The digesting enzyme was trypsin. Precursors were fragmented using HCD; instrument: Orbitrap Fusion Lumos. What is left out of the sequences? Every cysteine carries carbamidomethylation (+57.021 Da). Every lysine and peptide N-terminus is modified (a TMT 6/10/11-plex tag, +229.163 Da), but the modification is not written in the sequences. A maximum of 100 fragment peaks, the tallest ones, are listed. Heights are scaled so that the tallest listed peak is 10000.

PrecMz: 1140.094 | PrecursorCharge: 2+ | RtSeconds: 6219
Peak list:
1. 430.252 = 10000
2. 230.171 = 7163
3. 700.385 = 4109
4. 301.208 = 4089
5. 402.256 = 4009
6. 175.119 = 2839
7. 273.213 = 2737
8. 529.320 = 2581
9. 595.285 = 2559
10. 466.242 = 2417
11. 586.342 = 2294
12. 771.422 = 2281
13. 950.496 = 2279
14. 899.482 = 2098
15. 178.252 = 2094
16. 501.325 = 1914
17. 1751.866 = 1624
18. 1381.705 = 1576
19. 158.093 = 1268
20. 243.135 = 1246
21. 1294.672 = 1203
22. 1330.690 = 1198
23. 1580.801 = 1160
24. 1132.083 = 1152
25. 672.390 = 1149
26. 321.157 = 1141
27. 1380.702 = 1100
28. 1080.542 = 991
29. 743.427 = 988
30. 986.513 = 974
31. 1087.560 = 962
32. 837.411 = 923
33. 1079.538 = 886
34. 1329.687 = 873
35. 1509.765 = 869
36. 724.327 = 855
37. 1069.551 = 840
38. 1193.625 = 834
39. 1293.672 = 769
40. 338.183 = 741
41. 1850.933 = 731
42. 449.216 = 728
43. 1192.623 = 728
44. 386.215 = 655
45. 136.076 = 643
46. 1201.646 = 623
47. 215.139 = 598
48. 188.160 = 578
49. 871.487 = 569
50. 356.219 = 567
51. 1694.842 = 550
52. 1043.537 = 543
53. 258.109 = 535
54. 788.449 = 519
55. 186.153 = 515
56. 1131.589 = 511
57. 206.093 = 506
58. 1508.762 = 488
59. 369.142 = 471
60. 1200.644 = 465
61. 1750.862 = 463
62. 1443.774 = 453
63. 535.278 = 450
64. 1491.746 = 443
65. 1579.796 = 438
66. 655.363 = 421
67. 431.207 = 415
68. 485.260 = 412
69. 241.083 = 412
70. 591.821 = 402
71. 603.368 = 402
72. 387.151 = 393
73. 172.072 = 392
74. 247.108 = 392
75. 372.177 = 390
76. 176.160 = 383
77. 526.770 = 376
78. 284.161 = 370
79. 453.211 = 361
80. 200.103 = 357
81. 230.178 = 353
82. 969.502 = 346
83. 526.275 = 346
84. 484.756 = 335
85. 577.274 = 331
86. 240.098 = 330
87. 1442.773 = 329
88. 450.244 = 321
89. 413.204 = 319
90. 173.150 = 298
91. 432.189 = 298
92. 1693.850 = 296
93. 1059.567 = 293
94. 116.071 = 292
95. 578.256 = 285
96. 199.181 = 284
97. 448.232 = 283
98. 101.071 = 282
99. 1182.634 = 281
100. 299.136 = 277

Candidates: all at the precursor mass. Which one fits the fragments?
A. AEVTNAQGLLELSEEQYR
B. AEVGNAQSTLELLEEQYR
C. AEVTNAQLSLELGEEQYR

B (AEVGNAQSTLELLEEQYR).

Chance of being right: 0.99
Peak assignments: Imm-Q = 101.071, Imm-Y = 136.076, y1-NH3 = 158.093, int GN = 172.072, y1 = 175.119, int AQ = 200.103, int TL = 215.139, cleaved tag = 230.171, int EQ-H2O = 240.098, int LE = 243.135, int EQ = 258.109, a1 = 273.213, b1 = 301.208, y2-NH3 = 321.157, y2 = 338.183, int LEL = 356.219, int EEQ-H2O = 369.142, int LEE = 372.177, int EEQ = 387.151, a2 = 402.256, b2 = 430.252, y3-H2O = 448.232, y3-NH3 = 449.216, y3 = 466.242, int ELLE = 485.260, a3 = 501.325, b3 = 529.320, y4-H2O = 577.274, y4-NH3 = 578.256, b4 = 586.342, y4 = 595.285, a5 = 672.390, b5 = 700.385, y5 = 724.327, a6 = 743.427, b6 = 771.422, y6 = 837.411, a7 = 871.487, b7 = 899.482, y7 = 950.496, b8 = 986.513, a9 = 1059.567, b9-H2O = 1069.551, y8 = 1079.538, y8 iso1 = 1080.542, b9 = 1087.560, precursor-NH3++ = 1131.589, precursor-NH3++ iso1 = 1132.083, b10-H2O = 1182.634, y9 = 1192.623, y9 iso1 = 1193.625, b10 = 1200.644, b10 iso1 = 1201.646, y10 = 1293.672, y10 iso1 = 1294.672, b11 = 1329.687, b11 iso1 = 1330.690, y11 = 1380.702, y11 iso1 = 1381.705, b12 = 1442.773, b12 iso1 = 1443.774, y12-NH3 = 1491.746, y12 = 1508.762, y12 iso1 = 1509.765, y13 = 1579.796, y14 = 1693.850, y14 iso1 = 1694.842, y15 = 1750.862